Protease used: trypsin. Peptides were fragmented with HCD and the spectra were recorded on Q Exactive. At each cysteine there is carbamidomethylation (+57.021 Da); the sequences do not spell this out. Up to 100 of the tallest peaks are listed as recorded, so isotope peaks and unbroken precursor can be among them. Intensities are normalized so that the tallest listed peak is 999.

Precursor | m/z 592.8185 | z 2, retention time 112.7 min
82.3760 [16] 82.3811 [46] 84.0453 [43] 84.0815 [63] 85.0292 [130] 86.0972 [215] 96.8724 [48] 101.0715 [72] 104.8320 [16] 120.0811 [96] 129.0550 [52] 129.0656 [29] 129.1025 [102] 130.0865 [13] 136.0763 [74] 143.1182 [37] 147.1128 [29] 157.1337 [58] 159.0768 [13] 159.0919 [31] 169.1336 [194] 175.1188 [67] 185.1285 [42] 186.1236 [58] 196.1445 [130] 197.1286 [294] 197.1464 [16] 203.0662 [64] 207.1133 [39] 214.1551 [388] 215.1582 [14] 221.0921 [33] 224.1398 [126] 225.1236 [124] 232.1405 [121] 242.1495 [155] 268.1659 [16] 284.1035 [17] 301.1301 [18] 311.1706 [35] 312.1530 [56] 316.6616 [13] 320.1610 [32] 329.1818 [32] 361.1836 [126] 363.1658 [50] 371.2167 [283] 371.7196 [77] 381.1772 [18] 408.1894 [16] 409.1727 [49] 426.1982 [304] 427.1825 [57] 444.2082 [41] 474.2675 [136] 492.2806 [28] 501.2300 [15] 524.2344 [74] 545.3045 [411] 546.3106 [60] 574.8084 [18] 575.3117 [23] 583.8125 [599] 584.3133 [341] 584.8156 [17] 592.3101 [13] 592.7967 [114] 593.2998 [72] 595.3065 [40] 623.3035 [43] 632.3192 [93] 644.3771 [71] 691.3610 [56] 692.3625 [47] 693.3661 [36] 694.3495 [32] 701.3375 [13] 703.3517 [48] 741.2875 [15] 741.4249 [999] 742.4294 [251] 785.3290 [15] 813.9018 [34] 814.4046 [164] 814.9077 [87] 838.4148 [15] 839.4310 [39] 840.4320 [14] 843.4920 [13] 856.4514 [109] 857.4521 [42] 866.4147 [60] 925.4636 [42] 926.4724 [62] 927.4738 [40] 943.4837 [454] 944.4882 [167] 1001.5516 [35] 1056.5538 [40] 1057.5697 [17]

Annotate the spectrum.
741.4249: y7 | 583.8125: precursor-H2O^2 | 943.4837: y9 | 545.3045: y5 | 214.1551: a2 | 584.3133: precursor-H2O^2+i | 426.1982: b4-H2O | 197.1286: internal PV | 371.2167: y7^2 | 742.4294: y7+i | 86.0972: immonium L/I | 169.1336: internal PV-CO | 944.4882: y9+i | 242.1495: b2 | 474.2675: y4 | 361.1836: y3 | 224.1398: b2-H2O | 225.1236: b2-NH3 | 232.1405: y2 | 856.4514: y8 | 371.7196: y7^2+i | 524.2344: b5-NH3 | 101.0715: a1 | 644.3771: y6 | 175.1188: y1 | 203.0662: internal SD | 546.3106: y5+i | 157.1337: internal AL-CO | 427.1825: b4-NH3 | 312.1530: b3-NH3 | 623.3035: b6-NH3 | 84.0453: immonium E-H2O | 857.4521: y8+i | 185.1285: internal AL | 444.2082: b4 | 839.4310: y8-NH3 | 311.1706: b3-H2O | 329.1818: b3 | 584.8156: precursor-H2O^2+2i | 268.1659: internal PVA | 215.1582: a2+i | 840.4320: y8-NH3+i

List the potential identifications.
QLSDPVALEGR
Certainty: confident

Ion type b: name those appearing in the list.
b2, b3 and b4.

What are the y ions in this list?
y1, y2, y3, y4, y5, y6, y7, y8 and y9.

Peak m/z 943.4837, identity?
You are looking at y9 at m/z 943.4837, which corresponds to the last 9 residues (SDPVALEGR), charge 1+.